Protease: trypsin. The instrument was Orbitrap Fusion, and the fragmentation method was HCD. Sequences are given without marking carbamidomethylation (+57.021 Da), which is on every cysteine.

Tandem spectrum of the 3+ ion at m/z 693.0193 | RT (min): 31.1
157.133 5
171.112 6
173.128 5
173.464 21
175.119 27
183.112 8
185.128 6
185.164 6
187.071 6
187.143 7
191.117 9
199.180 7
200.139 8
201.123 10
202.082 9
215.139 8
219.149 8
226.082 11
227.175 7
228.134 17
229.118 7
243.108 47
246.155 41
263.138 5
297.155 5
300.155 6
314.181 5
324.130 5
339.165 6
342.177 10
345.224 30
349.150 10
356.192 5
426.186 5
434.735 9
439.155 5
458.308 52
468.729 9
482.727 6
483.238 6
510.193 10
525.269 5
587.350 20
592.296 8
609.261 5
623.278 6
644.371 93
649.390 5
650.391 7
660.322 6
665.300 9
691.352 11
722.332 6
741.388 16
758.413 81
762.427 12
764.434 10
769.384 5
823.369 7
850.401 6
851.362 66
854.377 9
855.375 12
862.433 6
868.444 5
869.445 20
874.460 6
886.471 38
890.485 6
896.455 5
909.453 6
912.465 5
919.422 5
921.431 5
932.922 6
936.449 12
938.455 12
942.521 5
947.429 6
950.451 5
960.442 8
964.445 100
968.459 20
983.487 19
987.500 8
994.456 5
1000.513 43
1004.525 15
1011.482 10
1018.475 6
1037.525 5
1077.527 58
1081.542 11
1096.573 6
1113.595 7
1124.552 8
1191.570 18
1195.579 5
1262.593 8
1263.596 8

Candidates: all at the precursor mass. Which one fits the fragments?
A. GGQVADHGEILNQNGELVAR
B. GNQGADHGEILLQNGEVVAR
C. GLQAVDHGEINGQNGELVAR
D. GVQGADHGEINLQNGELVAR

A fits best. b and y ions matched to peaks: 21 for A, 3 for B, 11 for C and 19 for D.

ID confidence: very high, 99%
Peak assignments:
* 171.112 = int VA
* 175.119 = y1
* 187.071 = int AD
* 199.180 = int IL-CO
* 200.139 = int QV-CO
* 226.082 = b3-NH3
* 227.175 = int IL
* 228.134 = int QV
* 243.108 = b3
* 246.155 = y2
* 300.155 = int GEI
* 314.181 = a4
* 324.130 = int ADH
* 342.177 = b4
* 345.224 = y3
* 356.192 = int LNQ
* 426.186 = b9(2+)
* 434.735 = y8-H2O(2+)
* 439.155 = int DHGE
* 458.308 = y4
* 482.727 = b10(2+)
* 587.350 = y5
* 644.371 = y6
* 660.322 = b13(2+)
* 665.300 = b7
* 741.388 = y7-NH3
* 758.413 = y7
* 823.369 = a9
* 851.362 = b9
* 868.444 = y16(2+)
* 869.445 = y8-NH3
* 886.471 = y8
* 909.453 = y17-NH3(2+)
* 936.449 = a10
* 947.429 = b10-NH3
* 964.445 = b10
* 983.487 = y9-NH3
* 1000.513 = y9
* 1077.527 = b11
* 1096.573 = y10-NH3
* 1113.595 = y10
* 1191.570 = b12